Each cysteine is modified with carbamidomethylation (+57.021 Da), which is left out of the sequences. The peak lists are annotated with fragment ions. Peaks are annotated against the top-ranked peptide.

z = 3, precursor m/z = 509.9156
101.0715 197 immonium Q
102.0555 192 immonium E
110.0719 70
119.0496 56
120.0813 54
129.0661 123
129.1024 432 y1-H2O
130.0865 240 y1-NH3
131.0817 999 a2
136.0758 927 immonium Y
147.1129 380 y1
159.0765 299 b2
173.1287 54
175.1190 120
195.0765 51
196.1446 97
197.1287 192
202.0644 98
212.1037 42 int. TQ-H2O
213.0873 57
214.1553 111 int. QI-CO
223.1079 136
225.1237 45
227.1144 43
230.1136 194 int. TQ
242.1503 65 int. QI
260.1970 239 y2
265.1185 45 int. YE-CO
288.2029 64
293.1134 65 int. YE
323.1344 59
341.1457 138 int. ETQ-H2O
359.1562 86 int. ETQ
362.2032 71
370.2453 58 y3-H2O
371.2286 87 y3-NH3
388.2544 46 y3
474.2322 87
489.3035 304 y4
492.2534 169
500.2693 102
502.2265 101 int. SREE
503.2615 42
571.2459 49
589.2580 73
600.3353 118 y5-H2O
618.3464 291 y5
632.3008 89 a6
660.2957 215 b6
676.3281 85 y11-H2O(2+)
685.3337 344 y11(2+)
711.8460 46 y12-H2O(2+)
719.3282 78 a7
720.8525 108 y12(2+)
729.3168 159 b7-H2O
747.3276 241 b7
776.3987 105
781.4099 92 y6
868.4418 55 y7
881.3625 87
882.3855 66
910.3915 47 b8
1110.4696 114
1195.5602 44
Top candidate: SASREESYETQIK, 99%
PTMs: none
Monoisotopic mass: 1526.7213 Da
Matched intensity: 76%
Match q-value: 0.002
Protein: Tropomyosin (A0A1I8HY95)
Location: 271-283
Neutral mass: 1526.725 Da
Termini: one end was not made by the enzyme

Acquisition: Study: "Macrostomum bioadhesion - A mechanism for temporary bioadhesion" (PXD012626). The sample material stems from Macrostomum lignano. Sample conditions: strain: DV1. Digestion protease: trypsin. MS/MS on Q Exactive, fragmentation by HCD.